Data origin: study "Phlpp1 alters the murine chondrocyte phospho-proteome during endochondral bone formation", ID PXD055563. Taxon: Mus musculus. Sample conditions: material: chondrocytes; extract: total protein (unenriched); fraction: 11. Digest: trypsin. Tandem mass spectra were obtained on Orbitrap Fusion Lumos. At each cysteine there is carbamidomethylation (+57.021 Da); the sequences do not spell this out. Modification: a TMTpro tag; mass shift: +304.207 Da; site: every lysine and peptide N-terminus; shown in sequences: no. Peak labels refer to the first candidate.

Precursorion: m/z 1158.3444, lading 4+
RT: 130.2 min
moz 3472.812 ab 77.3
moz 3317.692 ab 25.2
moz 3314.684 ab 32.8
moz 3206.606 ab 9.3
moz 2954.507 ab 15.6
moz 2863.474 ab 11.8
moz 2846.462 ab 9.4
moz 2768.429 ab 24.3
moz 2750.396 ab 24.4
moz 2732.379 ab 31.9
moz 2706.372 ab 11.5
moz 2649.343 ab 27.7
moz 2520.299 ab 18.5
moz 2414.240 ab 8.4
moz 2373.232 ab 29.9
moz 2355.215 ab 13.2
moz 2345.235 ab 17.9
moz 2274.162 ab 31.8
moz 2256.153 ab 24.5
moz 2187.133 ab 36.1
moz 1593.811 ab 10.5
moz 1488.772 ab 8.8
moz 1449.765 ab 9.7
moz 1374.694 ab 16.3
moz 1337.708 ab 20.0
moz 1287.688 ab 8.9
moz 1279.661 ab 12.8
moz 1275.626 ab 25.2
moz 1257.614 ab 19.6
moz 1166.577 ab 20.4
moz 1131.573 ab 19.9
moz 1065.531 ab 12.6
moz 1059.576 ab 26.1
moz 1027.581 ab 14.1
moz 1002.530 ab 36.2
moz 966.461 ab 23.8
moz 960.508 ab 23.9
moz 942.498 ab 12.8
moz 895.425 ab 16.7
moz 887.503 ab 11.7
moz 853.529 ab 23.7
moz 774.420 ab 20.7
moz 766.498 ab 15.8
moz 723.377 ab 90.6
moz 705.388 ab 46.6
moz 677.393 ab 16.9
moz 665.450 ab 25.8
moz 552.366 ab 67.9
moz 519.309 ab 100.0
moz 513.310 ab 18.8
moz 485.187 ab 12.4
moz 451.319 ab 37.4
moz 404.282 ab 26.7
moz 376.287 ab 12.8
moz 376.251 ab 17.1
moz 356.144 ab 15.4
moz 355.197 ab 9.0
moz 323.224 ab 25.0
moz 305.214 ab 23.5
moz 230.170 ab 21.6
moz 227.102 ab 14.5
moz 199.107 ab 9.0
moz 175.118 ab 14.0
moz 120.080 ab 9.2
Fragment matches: [(451.319, "y1"), (552.366, "y2"), (665.450, "y3"), (766.498, "y4"), (853.529, "y5"), (1337.708, "y9"), (376.251, "b1"), (513.310, "b2"), (774.420, "b4"), (887.503, "b5"), (1002.530, "b6"), (1131.573, "b7"), (1275.626, "b9"), (1374.694, "b10"), (2187.133, "b17"), (2274.162, "b18"), (2373.232, "b19"), (2520.299, "b20"), (2649.343, "b21"), (2750.396, "b22"), (2863.474, "b23"), (3206.606, "b26"), (1257.614, "b9-H2O"), (2256.153, "b18-H2O"), (2355.215, "b19-H2O"), (2732.379, "b22-H2O"), (2846.462, "b23-NH3"), (2345.235, "a19"), (199.107, "internal-PE-CO"), (227.102, "internal-PE"), (356.144, "internal-PEE"), (485.187, "internal-PEEE"), (120.080, "F immonium"), (305.214, "cleaved tag")]
Interpretation: AHFNLDESGVLSLDRVESVFETLVEDSPEEESTLTK
Confidence: 99%
Close rivals: -
Calculated monoisotopic mass: 4629.3471 Da | Precursor mass error: +0.3 ppm | Intensity explained: 50% | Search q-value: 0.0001 | Neutral mass: 4629.348 Da | Order not fixed by the main ion series: F3-N4, S8-G9, L11-E17, V24-D26, P28-E31